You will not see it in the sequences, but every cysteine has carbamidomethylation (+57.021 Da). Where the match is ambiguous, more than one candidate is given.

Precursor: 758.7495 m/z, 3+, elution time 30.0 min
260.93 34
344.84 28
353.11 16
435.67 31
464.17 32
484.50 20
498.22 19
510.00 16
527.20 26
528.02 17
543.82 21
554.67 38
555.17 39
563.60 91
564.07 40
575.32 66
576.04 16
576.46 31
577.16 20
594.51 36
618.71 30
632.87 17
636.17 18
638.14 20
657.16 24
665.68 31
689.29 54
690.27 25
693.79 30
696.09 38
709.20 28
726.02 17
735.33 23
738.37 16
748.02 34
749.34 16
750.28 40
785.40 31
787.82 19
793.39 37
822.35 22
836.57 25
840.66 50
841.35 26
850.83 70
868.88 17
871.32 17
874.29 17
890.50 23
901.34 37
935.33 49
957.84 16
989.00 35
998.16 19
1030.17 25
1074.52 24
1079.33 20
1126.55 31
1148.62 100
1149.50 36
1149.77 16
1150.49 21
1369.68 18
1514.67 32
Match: KGDIIKENLDPYQAITIQSK
P(correct): 0.90
Could also be: none
Mods: none; Calculated mass: 2273.2267 Da; Precursor mass error: -0.0 ppm; Share of listed intensity explained: 28%; Neutral mass: 2273.227 Da
Identified fragments:
1148.62  y10
563.60  b10++
689.29  y6
793.39  b14++
1149.50  y10 isotope
1514.67  b13
1126.55  b10
693.79  b12++
841.35  b15-NH3++ or b15-H2O++
527.20  b5
690.27  y6 isotope
874.29  y15++
576.04  y5
749.34  b13-NH3++ or b13-H2O++

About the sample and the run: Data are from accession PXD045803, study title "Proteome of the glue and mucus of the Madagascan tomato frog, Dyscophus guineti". Origin (species): Dyscophus guineti. The study asks which proteins give the defensive skin glue of the tomato frog Dyscophus guineti its adhesive properties. Glue (dorsal skin adhesive secretion) and mucus (limb skin secretion) from three adult frogs were compared by label-free shotgun proteomics, searched against a dorsal skin transcriptome. Conditions of this sample: time: adult. Peptides were produced with trypsin as the protease. The experiment used Q Exactive as its mass spectrometer. MS2 resolution: low (0.5 m/z tolerance).